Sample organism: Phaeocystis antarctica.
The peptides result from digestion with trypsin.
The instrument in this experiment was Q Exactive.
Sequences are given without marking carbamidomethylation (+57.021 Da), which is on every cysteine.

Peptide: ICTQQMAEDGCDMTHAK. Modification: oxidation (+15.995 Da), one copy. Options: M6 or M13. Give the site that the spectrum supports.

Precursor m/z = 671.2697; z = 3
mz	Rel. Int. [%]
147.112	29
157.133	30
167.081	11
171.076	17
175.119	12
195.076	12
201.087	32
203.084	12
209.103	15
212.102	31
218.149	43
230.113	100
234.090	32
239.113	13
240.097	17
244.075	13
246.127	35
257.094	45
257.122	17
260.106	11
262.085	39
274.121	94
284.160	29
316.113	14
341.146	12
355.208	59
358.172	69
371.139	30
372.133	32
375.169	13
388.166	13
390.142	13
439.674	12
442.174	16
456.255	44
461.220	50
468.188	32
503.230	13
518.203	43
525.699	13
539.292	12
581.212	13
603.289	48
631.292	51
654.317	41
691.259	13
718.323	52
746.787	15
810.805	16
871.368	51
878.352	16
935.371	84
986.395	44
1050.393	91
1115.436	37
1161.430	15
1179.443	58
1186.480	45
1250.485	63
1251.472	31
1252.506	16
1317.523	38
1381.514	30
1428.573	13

The position is M13, as in ICTQQMAEDGCDM(+15.99)THAK. A fit to y8 at 935.371, y9 at 1050.393 and y11 at 1250.485 is obtained with M13 and not with M6.

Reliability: very strong
Annotation:
- y1, 147.112
- int. AE, 201.087
- int. MA, 203.084
- int. HA, 209.103
- int. TQ-H2O, 212.102
- y2, 218.149
- int. TQ, 230.113
- int. CT-CO, 234.090
- int. TH, 239.113
- int. CT-H2O, 244.075
- a2, 246.127
- int. QQ, 257.122
- int. QM, 260.106
- int. CT, 262.085
- b2, 274.121
- int. AED, 316.113
- y3, 355.208
- int. TQQ, 358.172
- int. CTQ-H2O, 372.133
- b3, 375.169
- int. QQM, 388.166
- int. CTQ, 390.142
- y7 2+, 439.674
- y4, 456.255
- y8 2+, 468.188
- b4, 503.230
- int. CTQQ, 518.203
- y9 2+, 525.699
- y5-CH4SO, 539.292
- y10-H2O 2+, 581.212
- y5, 603.289
- b5, 631.292
- y6-CH4SO, 654.317
- y12 2+, 691.259
- y6, 718.323
- y14-NH3 2+, 810.805
- y8-CH4SO, 871.368
- y7, 878.352
- y8, 935.371
- y9-CH4SO, 986.395
- y9, 1050.393
- y10-CH4SO, 1115.436
- y10-H2O, 1161.430
- y10, 1179.443
- y11-CH4SO, 1186.480
- y11, 1250.485
- y12-CH4SO, 1317.523
- y12, 1381.514